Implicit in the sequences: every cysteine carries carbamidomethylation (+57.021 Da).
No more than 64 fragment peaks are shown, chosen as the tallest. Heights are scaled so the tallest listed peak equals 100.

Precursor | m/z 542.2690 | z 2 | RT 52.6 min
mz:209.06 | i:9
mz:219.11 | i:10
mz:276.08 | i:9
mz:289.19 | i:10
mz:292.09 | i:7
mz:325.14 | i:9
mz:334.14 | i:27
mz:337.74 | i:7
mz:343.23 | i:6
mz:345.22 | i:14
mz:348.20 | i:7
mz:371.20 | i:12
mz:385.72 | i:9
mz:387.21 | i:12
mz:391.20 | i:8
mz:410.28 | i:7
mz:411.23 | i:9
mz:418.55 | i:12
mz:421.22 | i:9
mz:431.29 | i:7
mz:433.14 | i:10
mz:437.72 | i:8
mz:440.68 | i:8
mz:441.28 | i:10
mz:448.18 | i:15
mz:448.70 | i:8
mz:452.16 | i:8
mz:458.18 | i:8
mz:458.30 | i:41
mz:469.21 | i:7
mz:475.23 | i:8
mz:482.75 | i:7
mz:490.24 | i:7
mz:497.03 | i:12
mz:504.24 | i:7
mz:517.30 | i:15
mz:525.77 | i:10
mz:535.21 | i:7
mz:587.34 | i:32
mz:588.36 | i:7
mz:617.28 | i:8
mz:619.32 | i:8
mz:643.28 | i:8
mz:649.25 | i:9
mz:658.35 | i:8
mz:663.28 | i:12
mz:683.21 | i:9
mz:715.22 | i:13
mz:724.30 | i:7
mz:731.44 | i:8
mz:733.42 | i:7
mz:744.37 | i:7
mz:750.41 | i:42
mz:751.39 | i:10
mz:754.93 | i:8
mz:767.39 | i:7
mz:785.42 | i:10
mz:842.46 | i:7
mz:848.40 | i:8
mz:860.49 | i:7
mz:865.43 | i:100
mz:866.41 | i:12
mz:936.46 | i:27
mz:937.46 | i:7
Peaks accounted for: 345.22 y3 +AVR, 458.30 y4 +L, 587.34 y5 +E, 750.41 y6 +Y, 865.43 y7 +D, 936.46 y8 +A, 219.11 b2 +FA, 334.14 b3 +D, 441.28 y4-NH3, 848.40 y7-NH3
Proposed sequence: FADYELAVR - confident, 99%
Modified residues: none
Explained intensity: 40%
Cleavages seen: 6 of 8
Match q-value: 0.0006
Precursor neutral mass: 1082.523 Da
Termini: one end was not made by the enzyme

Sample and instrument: Sample details: organism: Macaca fascicularis; material: sperm. Cleaved with trypsin. Data acquired on timsTOF Pro.